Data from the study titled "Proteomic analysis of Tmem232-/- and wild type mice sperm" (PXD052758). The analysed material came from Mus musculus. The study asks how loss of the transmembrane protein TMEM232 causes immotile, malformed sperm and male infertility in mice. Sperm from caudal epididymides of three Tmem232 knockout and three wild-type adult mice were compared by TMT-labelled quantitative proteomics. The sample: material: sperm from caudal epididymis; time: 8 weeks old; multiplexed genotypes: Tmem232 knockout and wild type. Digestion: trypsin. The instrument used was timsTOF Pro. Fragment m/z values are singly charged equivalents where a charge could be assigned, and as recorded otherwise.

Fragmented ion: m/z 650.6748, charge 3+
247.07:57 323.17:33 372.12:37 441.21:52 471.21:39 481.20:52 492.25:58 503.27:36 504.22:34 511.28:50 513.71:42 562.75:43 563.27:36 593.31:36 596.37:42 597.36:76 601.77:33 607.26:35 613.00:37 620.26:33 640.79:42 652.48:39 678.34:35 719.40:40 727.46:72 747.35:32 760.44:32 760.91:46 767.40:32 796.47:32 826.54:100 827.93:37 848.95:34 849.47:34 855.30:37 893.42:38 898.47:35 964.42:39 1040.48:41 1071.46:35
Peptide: DHFLMDEHVVGTPLLVK
Confidence: good
PTMs: none
Calculated monoisotopic mass: 1949.0081 Da
Mass error: -2.8 ppm
Bond coverage: 6 of 16
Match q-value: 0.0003
Protein match: Semaphorin-4A (Sema4a, Q62178)
Position in protein: 394-410
Residues whose order the peaks leave open: D1-H2, F3-L4, M5-D6, E7-V9, T12-K17
Ion assignments:
internal DEHV	481.20
b8-18(2+)	504.22
b9(2+)	562.75
y11(2+)	596.37
b11(2+)	640.79
y13(2+)	719.40
y7	727.46
y8	826.54
y15(2+)	849.47